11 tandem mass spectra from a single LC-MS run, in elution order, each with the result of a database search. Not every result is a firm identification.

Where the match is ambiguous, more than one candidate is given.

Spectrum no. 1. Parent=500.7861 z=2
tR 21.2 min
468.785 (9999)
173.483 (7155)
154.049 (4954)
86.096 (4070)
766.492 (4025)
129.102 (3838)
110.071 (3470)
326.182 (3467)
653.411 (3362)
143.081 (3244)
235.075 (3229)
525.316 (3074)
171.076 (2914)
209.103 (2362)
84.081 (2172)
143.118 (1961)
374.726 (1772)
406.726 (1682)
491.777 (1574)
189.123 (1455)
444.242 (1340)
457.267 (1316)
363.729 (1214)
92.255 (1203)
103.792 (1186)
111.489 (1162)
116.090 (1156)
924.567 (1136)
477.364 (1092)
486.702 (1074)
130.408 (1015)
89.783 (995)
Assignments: y2 (189.123) | y3 (326.182) | y5 (525.316) | y6 (653.411) | y7 (766.492) | y8(2+) (457.267) | b2 (235.075) | b7(2+) (406.726) | b2-CH4SO (171.076) | precursor-CH4SO(2+) (468.785) | precursor-H2O(2+) (491.777) | immonium K-NH3 (84.081) | immonium L/I (86.096) | immonium H (110.071)
Top hit: SM(+15.99)LKKAHGL, 0.98
Molecular formula: C43H77N13O12S
Explained intensity: 55%
Bonds covered: 6 of 8
Residues whose order the peaks leave open: K5-A6, G8-L9

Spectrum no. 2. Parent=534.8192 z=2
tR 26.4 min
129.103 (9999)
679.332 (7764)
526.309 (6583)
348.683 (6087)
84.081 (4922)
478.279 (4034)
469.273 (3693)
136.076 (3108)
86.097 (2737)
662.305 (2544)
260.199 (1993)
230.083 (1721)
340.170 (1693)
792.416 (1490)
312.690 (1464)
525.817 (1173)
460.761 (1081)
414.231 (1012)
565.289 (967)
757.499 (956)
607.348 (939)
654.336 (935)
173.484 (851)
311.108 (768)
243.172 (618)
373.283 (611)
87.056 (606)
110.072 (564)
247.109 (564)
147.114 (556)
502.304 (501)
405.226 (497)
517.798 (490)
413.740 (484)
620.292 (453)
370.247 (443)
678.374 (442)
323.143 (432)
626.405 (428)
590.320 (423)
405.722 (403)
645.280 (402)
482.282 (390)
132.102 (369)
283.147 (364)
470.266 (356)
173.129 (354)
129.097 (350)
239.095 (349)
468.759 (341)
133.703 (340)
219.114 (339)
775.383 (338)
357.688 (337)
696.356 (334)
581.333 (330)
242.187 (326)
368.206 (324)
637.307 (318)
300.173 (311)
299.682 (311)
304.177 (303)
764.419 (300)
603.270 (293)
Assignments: y1 (132.102) | y2 (260.199) | y3 (373.283) | b3 (368.206) | b5 (581.333) | b6 (696.356) | b6(2+) (348.683) | b7(2+) (405.226) | b8(2+) (469.273) | y2-H2O (242.187) | y2-NH3 (243.172) | b6-NH3 (679.332) | b6-NH3(2+) (340.170) | b7-NH3 (792.416) | b8-NH3(2+) (460.761) | a1 (87.056) | precursor-H2O(2+) (525.817) | precursor-NH3(2+) (526.309) | immonium K-NH3 (84.081) | immonium L/I (86.097)
Top hit: NPRRGDIKL, 0.90
Molecular formula: C45H81N17O13
Explained intensity: 51%
Bonds covered: 5 of 8
Residues whose order the peaks leave open: N1-R3, R4-G5

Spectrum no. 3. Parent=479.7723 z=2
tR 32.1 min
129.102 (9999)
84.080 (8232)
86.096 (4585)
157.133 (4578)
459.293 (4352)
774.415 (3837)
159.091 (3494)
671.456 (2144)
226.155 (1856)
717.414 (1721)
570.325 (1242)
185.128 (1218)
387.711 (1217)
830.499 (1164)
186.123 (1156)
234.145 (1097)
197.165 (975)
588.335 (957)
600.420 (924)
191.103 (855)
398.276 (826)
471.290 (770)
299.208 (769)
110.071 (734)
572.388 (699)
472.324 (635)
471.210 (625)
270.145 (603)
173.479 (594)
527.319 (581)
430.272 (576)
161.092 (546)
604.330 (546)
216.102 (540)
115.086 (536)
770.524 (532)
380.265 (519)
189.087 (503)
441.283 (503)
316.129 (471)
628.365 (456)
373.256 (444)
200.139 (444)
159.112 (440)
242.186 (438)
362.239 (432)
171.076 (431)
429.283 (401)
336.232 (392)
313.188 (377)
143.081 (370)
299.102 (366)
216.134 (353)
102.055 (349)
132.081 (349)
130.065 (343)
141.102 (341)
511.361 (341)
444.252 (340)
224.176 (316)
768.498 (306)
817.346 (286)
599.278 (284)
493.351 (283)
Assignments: y2 (234.145) | y3 (362.239) | y4 (459.293) | y5 (588.335) | y6 (774.415) | y6(2+) (387.711) | y7(2+) (444.252) | b2 (185.128) | y1-H2O (129.102) | y2-H2O (216.134) | y4-H2O (441.283) | y5-H2O (570.325) | a2 (157.133) | int. PKS (313.188) | immonium K-NH3 (84.080) | immonium L/I (86.096) | immonium E (102.055) | immonium W (159.091)
Top hit: ALWEPKSK, 0.98
Molecular formula: C45H71N11O12
Explained intensity: 62%
Bonds covered: 6 of 7
Residues whose order the peaks leave open: S7-K8
Probably mixed in: KLLGKVETA, charge 2, m/z 479.80; its peaks: y2 (191.103) | b2 (242.186) | y6 (604.330) | y7 (717.414) | b7 (768.498) | y8 (830.499)

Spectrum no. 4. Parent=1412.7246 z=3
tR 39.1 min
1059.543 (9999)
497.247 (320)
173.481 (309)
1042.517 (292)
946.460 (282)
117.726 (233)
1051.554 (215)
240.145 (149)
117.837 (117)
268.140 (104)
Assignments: none made
Top hit: no reliable match

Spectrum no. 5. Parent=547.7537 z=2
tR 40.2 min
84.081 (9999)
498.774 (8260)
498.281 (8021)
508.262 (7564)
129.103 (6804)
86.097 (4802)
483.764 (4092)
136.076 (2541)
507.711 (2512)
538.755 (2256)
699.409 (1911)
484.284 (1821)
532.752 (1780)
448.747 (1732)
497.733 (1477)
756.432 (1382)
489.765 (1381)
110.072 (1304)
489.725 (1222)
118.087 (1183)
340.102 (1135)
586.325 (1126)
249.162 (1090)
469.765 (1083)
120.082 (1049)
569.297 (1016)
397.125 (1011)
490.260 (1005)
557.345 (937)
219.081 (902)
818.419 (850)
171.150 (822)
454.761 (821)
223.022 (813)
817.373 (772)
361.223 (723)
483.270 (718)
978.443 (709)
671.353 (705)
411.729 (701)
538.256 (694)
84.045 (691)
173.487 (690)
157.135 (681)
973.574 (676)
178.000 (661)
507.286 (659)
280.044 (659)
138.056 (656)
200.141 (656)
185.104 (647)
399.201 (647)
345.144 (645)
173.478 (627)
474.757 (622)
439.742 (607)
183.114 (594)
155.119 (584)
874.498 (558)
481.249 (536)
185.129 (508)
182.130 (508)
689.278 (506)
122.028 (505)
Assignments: none made
Top hit: no peptide assigned

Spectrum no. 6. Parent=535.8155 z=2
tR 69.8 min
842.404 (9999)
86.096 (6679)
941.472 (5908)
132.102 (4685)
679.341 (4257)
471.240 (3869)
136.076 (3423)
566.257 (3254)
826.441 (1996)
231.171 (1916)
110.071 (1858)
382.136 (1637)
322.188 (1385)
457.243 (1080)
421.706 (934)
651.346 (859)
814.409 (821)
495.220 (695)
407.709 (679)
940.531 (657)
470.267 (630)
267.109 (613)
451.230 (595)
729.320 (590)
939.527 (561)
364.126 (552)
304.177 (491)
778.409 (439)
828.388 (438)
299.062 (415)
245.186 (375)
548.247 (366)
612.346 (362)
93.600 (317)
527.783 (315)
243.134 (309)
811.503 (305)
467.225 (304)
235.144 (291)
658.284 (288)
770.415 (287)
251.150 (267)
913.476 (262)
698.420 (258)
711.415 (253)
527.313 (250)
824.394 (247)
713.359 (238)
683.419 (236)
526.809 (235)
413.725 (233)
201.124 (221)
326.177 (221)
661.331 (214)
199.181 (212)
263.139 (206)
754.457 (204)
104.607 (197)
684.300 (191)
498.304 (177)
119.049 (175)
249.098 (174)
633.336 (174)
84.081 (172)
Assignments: y1 (132.102) | y2 (245.186) | b4 (498.304) | b5 (612.346) | b6 (711.415) | b7 (826.441) | b7(2+) (413.725) | b8 (939.527) | b8(2+) (470.267) | a2 (199.181) | a6 (683.419) | precursor-H2O(2+) (526.809) | immonium L/I (86.096) | precursor-H2O(2+)+i (527.313) | b8+i (940.531)
Top hit: LLRDNVDLL, 0.80
Probably mixed in: ALHEDIYVL, charge 2, m/z 536.79; its peaks: y2 (231.171) | b3 (322.188) | b4 (451.230) | b5 (566.257) | b6 (679.341) | b7 (842.404) | b8 (941.472)

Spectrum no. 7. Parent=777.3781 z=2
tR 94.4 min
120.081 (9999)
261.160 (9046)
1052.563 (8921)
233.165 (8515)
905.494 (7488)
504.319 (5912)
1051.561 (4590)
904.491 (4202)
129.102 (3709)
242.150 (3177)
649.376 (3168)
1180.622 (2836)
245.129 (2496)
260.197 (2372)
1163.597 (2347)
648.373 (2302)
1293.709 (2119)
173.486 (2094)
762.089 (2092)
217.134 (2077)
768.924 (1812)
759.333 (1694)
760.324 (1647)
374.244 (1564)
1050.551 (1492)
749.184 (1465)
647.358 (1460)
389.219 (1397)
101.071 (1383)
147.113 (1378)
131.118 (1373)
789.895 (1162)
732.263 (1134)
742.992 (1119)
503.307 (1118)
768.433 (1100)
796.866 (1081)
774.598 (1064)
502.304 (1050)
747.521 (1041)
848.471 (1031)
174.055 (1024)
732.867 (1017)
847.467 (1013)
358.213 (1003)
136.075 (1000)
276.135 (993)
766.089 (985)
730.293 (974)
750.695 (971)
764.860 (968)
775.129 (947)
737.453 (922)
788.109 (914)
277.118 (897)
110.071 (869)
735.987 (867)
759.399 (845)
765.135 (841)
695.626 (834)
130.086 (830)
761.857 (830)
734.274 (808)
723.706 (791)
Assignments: none made
Top hit: no confident match

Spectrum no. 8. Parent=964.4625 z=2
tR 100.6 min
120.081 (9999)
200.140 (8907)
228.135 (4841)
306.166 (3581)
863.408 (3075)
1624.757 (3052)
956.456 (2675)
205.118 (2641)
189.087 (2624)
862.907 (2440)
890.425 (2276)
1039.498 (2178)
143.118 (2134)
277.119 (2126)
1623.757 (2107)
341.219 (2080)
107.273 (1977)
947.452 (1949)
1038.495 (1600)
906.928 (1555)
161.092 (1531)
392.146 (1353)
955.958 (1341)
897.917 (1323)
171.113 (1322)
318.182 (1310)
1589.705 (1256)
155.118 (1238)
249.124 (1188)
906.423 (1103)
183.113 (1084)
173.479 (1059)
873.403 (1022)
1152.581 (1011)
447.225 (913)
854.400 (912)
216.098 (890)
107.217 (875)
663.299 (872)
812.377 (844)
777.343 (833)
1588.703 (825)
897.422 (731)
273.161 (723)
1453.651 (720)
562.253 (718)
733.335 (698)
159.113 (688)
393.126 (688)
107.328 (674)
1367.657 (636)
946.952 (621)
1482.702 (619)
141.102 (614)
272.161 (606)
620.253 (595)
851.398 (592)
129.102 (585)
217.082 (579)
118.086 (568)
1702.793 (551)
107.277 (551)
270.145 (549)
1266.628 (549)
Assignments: none made
Top hit: not identified

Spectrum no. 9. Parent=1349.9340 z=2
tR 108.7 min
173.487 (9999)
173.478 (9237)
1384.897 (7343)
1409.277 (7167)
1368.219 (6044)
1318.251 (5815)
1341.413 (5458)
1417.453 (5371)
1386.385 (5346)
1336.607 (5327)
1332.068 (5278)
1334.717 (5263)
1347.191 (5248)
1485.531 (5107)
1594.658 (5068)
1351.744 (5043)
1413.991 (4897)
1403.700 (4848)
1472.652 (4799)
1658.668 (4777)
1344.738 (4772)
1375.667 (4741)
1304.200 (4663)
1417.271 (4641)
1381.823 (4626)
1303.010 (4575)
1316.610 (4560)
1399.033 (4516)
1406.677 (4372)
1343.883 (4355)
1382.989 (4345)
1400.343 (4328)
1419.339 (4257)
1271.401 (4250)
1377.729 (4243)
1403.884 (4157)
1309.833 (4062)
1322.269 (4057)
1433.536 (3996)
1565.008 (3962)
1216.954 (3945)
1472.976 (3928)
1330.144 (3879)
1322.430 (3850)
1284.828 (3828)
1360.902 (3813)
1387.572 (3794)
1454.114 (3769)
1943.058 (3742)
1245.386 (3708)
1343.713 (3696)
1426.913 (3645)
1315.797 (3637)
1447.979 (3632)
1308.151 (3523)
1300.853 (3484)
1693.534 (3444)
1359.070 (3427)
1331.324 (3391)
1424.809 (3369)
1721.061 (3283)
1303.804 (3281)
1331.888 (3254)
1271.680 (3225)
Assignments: none made
Top hit: none found

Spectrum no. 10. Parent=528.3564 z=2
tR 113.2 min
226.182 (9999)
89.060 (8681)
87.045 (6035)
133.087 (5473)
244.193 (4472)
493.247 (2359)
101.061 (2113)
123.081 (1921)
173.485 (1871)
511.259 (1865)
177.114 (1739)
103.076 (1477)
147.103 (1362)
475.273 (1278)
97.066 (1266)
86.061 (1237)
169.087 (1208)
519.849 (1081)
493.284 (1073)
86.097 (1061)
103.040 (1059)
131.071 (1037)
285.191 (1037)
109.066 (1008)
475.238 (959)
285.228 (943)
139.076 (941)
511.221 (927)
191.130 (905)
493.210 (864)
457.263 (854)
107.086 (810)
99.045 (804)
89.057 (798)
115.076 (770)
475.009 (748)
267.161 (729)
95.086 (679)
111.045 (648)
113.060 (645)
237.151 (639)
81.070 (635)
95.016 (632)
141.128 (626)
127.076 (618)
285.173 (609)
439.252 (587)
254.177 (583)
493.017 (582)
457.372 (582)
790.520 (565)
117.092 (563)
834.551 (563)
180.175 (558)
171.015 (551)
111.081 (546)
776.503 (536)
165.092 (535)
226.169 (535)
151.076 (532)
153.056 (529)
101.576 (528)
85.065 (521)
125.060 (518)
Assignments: none made
Top hit: unidentified

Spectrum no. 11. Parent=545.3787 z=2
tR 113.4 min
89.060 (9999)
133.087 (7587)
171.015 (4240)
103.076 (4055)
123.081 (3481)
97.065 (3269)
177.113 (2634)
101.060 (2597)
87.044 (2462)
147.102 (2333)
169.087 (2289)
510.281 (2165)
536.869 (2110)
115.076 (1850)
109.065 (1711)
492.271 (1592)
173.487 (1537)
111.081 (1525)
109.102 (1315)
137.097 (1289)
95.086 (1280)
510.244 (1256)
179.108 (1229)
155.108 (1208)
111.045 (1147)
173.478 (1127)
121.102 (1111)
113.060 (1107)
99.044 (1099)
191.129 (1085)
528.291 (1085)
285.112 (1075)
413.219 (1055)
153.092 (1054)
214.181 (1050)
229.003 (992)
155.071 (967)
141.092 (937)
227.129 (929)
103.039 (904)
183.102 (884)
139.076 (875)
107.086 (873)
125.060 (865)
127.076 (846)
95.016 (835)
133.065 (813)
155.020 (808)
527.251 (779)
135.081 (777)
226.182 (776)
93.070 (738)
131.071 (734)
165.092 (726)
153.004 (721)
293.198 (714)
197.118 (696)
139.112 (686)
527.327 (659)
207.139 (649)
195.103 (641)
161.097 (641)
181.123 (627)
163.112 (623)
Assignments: none made
Top hit: none found

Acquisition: Organism: Homo sapiens. Sample conditions: run type: fraction series; strain: SK-N-MC expressing HLA-A*02:01; material: cells; health: Ewing sarcoma; treatment: interferon gamma; dose: 100 IU/mL; time: 24 h; extract: HLA class I peptides (bb7.2 immunoprecipitation); fraction: 4. No protease digestion was performed before the peptides were measured. For these measurements the instrument was Orbitrap Fusion and fragmentation was done by HCD.